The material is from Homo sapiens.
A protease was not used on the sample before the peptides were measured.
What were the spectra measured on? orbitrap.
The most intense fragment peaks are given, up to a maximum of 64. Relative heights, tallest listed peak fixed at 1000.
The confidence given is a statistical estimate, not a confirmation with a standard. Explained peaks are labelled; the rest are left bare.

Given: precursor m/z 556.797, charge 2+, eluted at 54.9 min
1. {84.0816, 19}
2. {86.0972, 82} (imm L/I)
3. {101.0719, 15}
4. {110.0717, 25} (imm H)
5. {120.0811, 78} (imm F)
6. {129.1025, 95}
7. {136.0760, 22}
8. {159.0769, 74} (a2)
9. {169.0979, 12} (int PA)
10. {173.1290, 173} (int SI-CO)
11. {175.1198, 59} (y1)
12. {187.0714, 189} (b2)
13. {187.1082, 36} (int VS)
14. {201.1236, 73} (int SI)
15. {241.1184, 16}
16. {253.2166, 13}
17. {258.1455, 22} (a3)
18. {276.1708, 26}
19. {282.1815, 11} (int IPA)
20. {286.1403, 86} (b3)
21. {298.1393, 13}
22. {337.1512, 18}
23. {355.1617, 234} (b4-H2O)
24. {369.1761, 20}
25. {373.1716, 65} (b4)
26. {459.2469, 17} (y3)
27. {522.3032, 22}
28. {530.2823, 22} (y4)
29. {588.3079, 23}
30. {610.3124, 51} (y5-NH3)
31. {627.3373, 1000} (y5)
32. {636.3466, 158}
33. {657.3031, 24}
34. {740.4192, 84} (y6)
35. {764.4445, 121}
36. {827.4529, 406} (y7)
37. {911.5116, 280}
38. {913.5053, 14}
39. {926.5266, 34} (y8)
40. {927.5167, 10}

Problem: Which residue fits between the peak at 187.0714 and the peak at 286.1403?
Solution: gap=99.0689; residue=valine (V); residue mass=99.0684

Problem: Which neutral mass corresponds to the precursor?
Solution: 1111.579 Da, i.e. (m/z − 1.00728) × 2.

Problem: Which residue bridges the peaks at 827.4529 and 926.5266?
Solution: The distance between the peaks is 99.0737, which fits the residue mass of valine (V), 99.0684.

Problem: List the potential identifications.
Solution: DAVSIPAHFR
Probability correct: 0.99
Alternatives: none in contention

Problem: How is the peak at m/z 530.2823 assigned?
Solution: Ion: y4. m/z: 530.2823. Corresponds to the last 4 residues (AHFR), charge 1+.

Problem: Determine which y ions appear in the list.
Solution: y1, y3, y4, y5, y6, y7 and y8.